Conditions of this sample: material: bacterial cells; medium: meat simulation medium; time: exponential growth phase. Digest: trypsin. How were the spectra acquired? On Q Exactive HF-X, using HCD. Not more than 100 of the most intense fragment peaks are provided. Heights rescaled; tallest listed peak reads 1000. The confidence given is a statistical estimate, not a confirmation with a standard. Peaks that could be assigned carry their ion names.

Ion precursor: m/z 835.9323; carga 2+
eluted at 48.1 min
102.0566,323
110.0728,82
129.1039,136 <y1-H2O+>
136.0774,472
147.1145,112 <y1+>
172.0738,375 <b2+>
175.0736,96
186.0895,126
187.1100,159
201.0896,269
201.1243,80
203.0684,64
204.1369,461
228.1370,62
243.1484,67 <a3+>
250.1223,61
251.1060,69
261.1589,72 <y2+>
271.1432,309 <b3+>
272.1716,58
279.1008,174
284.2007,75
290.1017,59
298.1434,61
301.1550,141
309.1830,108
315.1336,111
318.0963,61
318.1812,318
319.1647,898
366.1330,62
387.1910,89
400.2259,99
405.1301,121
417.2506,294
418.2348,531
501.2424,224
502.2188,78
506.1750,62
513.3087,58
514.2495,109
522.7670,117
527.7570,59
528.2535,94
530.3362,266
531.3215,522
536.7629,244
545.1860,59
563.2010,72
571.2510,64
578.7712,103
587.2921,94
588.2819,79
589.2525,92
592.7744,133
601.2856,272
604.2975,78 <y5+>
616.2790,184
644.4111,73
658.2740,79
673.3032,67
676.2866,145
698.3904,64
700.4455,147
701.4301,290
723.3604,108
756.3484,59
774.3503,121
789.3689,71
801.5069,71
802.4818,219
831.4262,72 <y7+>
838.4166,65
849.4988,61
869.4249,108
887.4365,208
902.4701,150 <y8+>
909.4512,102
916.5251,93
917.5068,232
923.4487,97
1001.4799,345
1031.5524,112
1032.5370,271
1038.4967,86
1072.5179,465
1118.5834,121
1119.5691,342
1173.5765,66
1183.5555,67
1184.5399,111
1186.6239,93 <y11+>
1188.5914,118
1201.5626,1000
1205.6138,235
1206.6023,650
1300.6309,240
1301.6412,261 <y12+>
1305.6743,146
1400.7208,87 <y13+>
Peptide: (+57.02)-GGVVDGNIANLDDINK
Est. probability: 0.40